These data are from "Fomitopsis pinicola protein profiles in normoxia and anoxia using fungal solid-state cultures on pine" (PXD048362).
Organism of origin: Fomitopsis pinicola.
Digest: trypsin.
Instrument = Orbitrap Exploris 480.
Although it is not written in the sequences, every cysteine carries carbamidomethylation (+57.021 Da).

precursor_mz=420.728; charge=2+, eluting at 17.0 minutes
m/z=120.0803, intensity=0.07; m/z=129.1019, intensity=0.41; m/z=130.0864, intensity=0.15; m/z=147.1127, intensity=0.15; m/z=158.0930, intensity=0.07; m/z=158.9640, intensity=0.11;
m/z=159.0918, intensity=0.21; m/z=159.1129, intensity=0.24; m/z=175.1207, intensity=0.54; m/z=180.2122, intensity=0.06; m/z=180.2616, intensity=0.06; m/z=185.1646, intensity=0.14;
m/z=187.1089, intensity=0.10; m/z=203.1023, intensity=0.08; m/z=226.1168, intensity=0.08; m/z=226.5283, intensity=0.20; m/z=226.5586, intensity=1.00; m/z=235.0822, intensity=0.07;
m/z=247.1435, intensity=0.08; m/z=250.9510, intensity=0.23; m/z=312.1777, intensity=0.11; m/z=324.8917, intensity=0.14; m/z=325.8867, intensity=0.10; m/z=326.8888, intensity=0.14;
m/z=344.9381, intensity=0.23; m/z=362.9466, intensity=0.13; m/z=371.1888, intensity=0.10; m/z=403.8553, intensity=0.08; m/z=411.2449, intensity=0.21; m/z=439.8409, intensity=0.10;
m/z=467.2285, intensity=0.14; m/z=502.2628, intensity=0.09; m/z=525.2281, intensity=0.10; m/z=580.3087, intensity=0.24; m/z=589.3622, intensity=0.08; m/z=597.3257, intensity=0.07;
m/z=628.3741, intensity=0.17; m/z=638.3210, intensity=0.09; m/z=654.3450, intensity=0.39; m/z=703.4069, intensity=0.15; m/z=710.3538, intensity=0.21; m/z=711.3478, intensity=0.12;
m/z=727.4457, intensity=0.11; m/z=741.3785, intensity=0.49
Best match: VSGWVHR
Reliability: 99%
Modified residues: none
Elemental formula: C38H57N13O9
Calculated monoisotopic mass: 839.4402 Da
Explained intensity: 36%
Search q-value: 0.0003
Source protein: asparagine--tRNA ligase (FOMPIDRAFT_1022841, S8EBY0)
Position in protein: 132-138
Precursor neutral mass: 839.441 Da
Order not shown by the fragments: none
Peak labels: 158.09 y1-NH3 | 159.09 W immonium | 159.11 a2 | 175.12 y1 | 187.11 b2 | 226.12 b3-H2O | 312.18 y2 | 371.19 y6^2 | 411.24 y3 | 580.31 y4-NH3 | 597.33 y4 | 654.35 y5 | 741.38 y6